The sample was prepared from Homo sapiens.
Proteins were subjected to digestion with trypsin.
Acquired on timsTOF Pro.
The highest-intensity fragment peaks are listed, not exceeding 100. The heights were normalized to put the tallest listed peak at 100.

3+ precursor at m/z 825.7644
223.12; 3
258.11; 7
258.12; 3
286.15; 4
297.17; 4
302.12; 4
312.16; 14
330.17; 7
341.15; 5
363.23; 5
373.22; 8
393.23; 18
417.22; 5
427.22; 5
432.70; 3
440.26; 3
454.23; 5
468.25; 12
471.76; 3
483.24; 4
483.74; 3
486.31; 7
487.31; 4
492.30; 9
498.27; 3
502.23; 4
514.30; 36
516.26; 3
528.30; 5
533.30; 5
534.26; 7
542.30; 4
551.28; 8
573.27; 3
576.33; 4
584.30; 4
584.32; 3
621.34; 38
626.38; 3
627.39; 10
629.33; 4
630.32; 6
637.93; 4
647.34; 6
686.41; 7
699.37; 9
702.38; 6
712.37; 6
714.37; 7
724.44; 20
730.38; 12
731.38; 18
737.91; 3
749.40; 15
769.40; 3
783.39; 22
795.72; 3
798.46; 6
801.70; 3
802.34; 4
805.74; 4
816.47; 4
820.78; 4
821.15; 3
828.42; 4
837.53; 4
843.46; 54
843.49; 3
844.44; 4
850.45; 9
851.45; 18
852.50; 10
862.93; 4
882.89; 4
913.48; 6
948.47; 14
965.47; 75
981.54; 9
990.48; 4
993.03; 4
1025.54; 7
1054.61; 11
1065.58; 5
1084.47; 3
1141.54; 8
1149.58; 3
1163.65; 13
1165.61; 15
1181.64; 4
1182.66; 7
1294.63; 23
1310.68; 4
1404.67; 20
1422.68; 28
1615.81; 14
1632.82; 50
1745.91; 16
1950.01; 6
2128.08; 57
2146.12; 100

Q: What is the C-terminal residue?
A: It is arginine (R).

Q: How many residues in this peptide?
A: It contains 22 residues.

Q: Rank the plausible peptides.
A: DTLPVGFIPIQETVDTQEVAFR (firm)

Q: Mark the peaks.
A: y3 +AFR 393.23, y4 +V 492.30, y5 +E 621.34, y6 +Q 749.40, y7 +T 850.45, y8 +D 965.47, y8²⁺ 483.24, y10 +TV 1165.61, y11 +E 1294.63, y12 +Q 1422.68, y14 +PI 1632.82, y15 +I 1745.91, y17 +GF 1950.01, y19 +PV 2146.12, b3 +DTL 330.17, b4 +P 427.22, b7 +VGF 730.38, b8 +I 843.46, b11 +PIQ 1181.64, b12 +E 1310.68, y6-H2O 731.38, y12-H2O 1404.67, y14-NH3 1615.81, y19-H2O 2128.08, b3-H2O 312.16, b7-H2O 712.37, b11-H2O 1163.65, a7 702.38, PIQE internal 468.25, PVGFI internal 514.30